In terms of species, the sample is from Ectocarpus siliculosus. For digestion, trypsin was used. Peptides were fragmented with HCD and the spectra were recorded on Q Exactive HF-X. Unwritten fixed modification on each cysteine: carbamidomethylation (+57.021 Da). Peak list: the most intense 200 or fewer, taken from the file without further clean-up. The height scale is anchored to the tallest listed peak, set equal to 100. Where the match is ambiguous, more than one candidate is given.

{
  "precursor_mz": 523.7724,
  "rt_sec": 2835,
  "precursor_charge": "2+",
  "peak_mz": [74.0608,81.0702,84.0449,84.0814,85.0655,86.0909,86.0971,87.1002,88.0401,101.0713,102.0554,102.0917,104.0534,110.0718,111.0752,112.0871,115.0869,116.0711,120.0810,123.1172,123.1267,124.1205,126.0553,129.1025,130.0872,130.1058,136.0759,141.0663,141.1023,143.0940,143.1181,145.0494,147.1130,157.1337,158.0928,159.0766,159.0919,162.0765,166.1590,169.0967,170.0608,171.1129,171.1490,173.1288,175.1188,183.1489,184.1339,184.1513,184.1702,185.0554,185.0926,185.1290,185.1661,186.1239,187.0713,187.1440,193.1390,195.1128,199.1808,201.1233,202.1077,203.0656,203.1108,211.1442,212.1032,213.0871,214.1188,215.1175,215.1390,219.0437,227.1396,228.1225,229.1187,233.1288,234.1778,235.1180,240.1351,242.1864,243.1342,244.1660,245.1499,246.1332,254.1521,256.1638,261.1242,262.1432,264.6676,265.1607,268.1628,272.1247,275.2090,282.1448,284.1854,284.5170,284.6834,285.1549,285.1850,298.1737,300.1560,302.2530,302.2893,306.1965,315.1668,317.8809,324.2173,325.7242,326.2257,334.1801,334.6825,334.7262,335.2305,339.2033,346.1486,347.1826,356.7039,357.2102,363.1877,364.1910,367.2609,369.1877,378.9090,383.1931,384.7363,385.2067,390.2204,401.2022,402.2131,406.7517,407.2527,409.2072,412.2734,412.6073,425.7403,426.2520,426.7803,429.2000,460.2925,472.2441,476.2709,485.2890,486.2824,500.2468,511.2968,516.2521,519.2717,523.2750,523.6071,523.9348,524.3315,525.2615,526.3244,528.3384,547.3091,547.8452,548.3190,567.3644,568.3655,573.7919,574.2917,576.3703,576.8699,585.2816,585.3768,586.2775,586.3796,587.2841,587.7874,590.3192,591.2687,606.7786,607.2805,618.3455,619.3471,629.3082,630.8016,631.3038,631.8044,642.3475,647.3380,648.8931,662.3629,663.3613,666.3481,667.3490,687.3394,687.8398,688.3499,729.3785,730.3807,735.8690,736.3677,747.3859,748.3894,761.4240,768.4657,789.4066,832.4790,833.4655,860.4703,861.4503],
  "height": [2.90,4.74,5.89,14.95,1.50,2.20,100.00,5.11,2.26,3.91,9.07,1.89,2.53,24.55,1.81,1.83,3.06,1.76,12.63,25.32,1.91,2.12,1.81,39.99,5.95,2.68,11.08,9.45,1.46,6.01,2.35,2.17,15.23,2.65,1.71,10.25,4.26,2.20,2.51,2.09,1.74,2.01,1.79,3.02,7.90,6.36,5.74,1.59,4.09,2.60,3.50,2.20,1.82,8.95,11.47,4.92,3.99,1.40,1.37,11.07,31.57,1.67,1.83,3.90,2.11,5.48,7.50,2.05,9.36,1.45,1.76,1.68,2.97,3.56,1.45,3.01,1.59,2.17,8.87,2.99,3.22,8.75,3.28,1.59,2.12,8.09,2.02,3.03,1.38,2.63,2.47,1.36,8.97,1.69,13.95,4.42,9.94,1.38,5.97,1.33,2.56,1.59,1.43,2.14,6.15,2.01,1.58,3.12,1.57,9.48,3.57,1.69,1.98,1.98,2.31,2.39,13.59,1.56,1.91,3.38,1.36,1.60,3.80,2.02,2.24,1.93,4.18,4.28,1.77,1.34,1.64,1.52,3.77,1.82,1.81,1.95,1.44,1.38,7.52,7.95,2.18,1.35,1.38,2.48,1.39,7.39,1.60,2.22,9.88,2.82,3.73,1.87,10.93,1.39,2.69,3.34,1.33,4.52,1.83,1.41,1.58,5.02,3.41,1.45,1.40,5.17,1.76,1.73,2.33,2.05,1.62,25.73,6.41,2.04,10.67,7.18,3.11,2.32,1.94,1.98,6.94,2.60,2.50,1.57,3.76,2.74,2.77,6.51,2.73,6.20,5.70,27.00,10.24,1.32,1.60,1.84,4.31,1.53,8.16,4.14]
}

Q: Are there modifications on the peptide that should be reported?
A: The answer is no.

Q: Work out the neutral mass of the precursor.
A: M = (m/z − 1.00728) × 2 = 1045.530 Da.

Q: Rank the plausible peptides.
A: {"ADIEAALTDK": "99%"}

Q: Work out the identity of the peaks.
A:
immonium T	74.0608
immonium E-H2O	84.0449
immonium K-NH3	84.0814
immonium L/I	86.0971
immonium L/I M+1	87.1002
immonium D	88.0401
immonium E	102.0554
y1-H2O	129.1025
y1-NH3	130.0872
y1-H2O M+1	130.1058
y1	147.1130
a2	159.0766
b2	187.0713
internal-AAL	256.1638
y2	262.1432
internal-EAA	272.1247
b3-H2O	282.1448
b3	300.1560
y3	363.1877
y3 M+1	364.1910
internal-IEAA	385.2067
a4	401.2022
b4	429.2000
y4	476.2709
y5	547.3091
y6	618.3455
y6 M+1	619.3471
b7-H2O	666.3481
b7-H2O M+1	667.3490
y7-H2O	729.3785
y7-H2O M+1	730.3807
y7	747.3859
y7 M+1	748.3894
y8	860.4703